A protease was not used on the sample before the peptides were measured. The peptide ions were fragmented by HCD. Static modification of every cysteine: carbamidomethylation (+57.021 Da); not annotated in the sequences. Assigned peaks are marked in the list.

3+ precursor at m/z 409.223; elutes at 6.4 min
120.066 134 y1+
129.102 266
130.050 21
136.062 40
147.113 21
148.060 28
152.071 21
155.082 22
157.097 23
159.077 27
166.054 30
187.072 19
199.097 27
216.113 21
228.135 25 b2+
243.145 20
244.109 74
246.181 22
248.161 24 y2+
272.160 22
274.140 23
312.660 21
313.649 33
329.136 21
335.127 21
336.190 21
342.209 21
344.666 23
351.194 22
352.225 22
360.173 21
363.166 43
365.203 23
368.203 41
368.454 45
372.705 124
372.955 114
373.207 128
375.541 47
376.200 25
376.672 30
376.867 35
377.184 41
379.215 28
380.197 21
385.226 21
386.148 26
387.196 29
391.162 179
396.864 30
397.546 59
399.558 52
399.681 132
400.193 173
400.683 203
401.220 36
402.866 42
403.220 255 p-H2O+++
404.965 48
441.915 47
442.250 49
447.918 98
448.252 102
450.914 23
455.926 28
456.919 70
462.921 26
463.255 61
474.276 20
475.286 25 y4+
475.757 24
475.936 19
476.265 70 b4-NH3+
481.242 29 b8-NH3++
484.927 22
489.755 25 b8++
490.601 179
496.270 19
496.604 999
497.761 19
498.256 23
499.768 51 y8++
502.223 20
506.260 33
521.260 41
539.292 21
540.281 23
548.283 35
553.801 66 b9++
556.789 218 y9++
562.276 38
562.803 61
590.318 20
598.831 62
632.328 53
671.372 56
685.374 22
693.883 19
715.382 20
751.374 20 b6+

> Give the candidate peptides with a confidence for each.
LNKHEENLKT
Conf.: 98%

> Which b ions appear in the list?
b2, b6, b8 and b9.

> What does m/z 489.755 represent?
m/z 489.755 is due to b8++, that is, the first 8 residues (LNKHEENL), charge 2+.

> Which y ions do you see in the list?
y1, y2, y4, y8 and y9.